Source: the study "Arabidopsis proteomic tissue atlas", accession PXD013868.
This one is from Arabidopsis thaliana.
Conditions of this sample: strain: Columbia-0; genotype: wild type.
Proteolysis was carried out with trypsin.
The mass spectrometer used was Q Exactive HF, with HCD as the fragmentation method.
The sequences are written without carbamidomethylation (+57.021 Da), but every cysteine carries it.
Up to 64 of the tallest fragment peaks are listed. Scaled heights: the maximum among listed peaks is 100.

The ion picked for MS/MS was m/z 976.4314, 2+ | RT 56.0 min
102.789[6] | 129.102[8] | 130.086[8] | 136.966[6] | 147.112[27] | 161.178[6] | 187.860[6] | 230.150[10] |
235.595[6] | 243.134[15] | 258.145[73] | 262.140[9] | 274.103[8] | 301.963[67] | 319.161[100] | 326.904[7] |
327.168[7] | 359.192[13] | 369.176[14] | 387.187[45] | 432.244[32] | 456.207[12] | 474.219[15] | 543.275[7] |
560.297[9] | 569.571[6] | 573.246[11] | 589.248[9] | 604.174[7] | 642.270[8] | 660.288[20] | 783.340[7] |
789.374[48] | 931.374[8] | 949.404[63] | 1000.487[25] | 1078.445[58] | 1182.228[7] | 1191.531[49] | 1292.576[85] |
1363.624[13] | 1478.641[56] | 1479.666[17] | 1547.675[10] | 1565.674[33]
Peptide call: SGIESN[+0.9840]ATLECGGDQIGDK
Chance of being right: 0.99
Modified residues: deamidation on N6; Share of listed intensity explained: 81%; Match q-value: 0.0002; Observed mass: 1950.848 Da
Marked peaks:
129.102: y1-H2O
130.086: y1-NH3
147.112: y1
230.150: a3
243.134: int(IE)
258.145: b3
262.140: y2
274.103: int(SN[+0.9840]A)
319.161: y3
359.192: a4
369.176: b4-H2O
387.187: b4
432.244: y4
456.207: b5-H2O
474.219: b5
543.275: y5-NH3
589.248: b6
642.270: b7-H2O
660.288: b7
783.340: y15++
789.374: y8
949.404: y9
1078.445: y10
1191.531: y11
1292.576: y12
1363.624: y13
1478.641: y14
1547.675: y15-H2O
1565.674: y15